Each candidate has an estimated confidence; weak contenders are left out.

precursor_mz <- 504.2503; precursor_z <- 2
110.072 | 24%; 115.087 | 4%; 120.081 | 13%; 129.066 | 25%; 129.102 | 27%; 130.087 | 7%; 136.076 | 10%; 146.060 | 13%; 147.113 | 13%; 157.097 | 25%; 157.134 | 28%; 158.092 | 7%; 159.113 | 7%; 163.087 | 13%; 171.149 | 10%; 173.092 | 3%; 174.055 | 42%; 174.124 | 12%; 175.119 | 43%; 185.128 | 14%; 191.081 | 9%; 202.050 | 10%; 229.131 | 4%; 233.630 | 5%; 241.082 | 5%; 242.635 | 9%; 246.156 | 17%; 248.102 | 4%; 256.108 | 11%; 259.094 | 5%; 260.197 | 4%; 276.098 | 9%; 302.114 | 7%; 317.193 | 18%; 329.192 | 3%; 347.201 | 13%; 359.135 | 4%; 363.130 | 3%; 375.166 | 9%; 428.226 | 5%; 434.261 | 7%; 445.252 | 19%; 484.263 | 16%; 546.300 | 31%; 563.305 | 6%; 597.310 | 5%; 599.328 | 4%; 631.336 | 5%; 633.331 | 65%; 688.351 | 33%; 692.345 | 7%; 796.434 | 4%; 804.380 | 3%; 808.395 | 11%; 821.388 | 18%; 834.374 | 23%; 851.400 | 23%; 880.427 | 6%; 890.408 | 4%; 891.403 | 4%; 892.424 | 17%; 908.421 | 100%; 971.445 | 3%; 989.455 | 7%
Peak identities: 175.119 = y1; 246.156 = y2; 317.193 = y3; 445.252 = y4; 546.300 = y5; 633.331 = y6; 851.400 = y7; 908.421 = y8; 157.097 = b2; 375.166 = b3; 158.092 = y1-17; 229.131 = y2-17; 428.226 = y4-17; 834.374 = y7-17; 890.408 = y8-18; 891.403 = y8-17; 129.102 = a2; 248.102 = internal GW[Dioxidation]-28; 276.098 = internal GW[Dioxidation]; 363.130 = internal GW[Dioxidation]S
Leading candidate: VGW[Dioxidation]STQAAR 0.90
Modified residues: dioxidation on W3; Molecular formula: C42H66N14O15; Precursor error: +2.8 ppm; Backbone bonds with an ion: 8 of 8; Observed mass: 1006.486 Da

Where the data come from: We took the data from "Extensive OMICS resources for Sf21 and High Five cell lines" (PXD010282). Species in the dataset: Spodoptera frugiperda and Trichoplusia ni. Sample conditions: strain: Sf21; material: cells; extract: tryptic peptides, high pH reversed-phase prefractionated; method: MaxQuant Andromeda peak list, HCD FTMS. The sample was digested using trypsin. Multiply charged fragments may be listed at their singly charged m/z, since the data were charge-deconvoluted.